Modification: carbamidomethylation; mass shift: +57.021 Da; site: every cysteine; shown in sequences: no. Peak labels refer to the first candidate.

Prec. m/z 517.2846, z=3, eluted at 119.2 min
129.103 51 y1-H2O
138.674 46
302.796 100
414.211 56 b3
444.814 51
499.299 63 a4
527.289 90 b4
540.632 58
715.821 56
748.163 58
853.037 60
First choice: REQLIEVMQYLK
Probability correct: 60%
Other candidates: none

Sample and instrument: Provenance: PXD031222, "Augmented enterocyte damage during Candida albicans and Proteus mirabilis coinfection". Organisms in this study: Candida albicans and Proteus mirabilis HI4320. Conditions of this sample: strain: HI4320; medium: KBM cell culture medium; treatment: none (unconditioned medium); time: 5 h. The sample was digested using trypsin. Spectra were acquired on Q Exactive HF.